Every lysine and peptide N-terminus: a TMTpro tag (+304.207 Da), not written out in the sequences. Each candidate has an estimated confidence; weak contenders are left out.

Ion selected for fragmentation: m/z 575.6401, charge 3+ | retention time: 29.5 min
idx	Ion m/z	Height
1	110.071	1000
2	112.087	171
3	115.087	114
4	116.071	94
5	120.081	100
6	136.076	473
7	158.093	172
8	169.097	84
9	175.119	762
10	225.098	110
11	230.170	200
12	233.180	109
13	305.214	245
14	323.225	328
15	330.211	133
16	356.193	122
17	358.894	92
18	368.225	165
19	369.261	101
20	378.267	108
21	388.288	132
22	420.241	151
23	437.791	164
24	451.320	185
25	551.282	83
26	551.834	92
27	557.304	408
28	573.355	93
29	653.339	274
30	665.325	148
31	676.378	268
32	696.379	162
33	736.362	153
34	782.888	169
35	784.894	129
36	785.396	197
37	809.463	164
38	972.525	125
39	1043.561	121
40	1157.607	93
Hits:
  DMNAYIRPSPTR (secure)
Mods: only the fixed ones; Molecular formula: C68[13C]7H122N20[15N]2O22S; Calculated monoisotopic mass: 1723.9000 Da; Explained intensity: 48%; Protein match: Methylmalonic aciduria type A protein, mitochondrial (MMAA, Q8IVH4); Protein positions: 203-214; Species: Homo sapiens
Fragment ions:
- y1, 175.12
- y5, 557.30
- y11^2+, 653.34
- b1, 420.24
- b2, 551.28
- b3, 665.33
- b4, 736.36
- y1-17, 158.09
- y3-17, 356.19
- y6-17, 696.38
- y7-17, 809.46
- y8-17, 972.53
- y9-17, 1043.56
- y10-17, 1157.61
- immonium R-17, 112.09
- immonium Y, 136.08
- whole tag, 305.21

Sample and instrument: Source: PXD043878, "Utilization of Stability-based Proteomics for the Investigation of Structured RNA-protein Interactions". Sample from Homo sapiens. Digestion protease: trypsin. Note that the data were acquired on Orbitrap Exploris 480 with HCD fragmentation.